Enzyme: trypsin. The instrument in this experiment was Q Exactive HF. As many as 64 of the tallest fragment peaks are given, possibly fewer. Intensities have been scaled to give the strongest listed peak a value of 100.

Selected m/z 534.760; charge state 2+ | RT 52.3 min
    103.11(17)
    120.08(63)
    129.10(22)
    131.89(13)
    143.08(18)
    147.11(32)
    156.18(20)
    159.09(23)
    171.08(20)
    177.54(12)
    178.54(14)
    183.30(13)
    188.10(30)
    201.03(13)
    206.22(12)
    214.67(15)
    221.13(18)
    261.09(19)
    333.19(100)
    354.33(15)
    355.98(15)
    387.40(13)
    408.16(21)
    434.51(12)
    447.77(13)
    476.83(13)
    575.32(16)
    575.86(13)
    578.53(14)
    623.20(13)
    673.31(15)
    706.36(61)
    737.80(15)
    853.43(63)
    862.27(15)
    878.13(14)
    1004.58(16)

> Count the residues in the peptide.
8 amino acid residues.

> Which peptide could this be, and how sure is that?
NTFMEIWK
Conf.: near certain

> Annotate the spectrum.
ion	m/z
immonium F	120.08
y(1)-H2O	129.10
y(1)	147.11
immonium W	159.09
a(2)	188.10
int(ME)	261.09
y(2)	333.19
int(FME)	408.16
y(4)	575.32
y(5)	706.36
y(6)	853.43

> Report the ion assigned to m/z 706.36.
At m/z 706.36: y(5), corresponding to the last 5 residues (MEIWK), charge 1+.

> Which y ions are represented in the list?
y1, y2, y4, y5 and y6.

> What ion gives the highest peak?
Peak m/z 333.19 -> y(2): the last 2 residues (WK), charge 1+.